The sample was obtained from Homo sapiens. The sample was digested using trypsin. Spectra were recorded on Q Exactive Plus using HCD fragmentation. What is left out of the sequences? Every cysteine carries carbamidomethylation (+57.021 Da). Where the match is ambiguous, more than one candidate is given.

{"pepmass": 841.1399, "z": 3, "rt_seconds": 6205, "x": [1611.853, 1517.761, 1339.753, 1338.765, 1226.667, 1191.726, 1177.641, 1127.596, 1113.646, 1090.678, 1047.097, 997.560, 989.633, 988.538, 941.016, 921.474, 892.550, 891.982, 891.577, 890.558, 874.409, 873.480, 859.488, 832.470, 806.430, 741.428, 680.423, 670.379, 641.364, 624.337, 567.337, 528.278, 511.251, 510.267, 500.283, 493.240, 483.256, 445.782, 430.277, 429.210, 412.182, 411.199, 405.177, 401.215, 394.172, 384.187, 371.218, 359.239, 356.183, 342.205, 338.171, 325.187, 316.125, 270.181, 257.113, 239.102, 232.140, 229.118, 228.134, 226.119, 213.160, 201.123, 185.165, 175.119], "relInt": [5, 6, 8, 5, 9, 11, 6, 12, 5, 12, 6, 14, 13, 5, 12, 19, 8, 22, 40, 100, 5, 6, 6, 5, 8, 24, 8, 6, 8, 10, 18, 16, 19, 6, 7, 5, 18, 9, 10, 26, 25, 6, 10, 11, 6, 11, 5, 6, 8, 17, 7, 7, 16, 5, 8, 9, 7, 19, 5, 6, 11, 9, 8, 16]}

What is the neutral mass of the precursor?
Using (m/z − 1.00728) × 3, the mass is 2520.398 Da.

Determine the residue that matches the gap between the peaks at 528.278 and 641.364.
Measured gap 113.086 versus residue mass 113.084: a match to leucine or isoleucine (L/I).

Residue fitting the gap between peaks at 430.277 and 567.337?
Spacing 137.060 -> histidine (H), residue mass 137.059.

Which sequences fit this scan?
SGGNLVLVGLGSEM(+15.99)TTVPLLHAAIR
Certainty: very strong

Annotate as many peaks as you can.
890.558 is y8, 429.210 is b5, 412.182 is b5-NH3, 511.251 is b6-NH3, 567.337 is y5, 316.125 is b4, 528.278 is b6, 175.119 is y1, 997.560 is y19²⁺, 989.633 is y9, 941.016 is y18²⁺, 1090.678 is y10, 401.215 is a5, 1191.726 is y11, 213.160 is internal-LV, 430.277 is y4, 624.337 is b7-NH3, 201.123 is internal-TV, 445.782 is y8²⁺, 185.165 is internal-LV-CO, 806.430 is y15²⁺, 680.423 is y6, 641.364 is b7, 500.283 is a6, 1047.097 is y20²⁺, 510.267 is b6-H2O, 359.239 is y3, 411.199 is b5-H2O, 1611.853 is y15, 228.134 is internal-NL, 270.181 is internal-LVG, 1338.765 is y12

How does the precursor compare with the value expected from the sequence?
theoretical_mz=841.1317; error=+9.7 ppm.

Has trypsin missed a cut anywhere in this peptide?
The peptide contains none.

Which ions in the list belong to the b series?
b4, b5, b6 and b7.

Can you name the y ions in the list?
y1, y3, y4, y5, y6, y8, y9, y10, y11, y12, y15, y18, y19 and y20.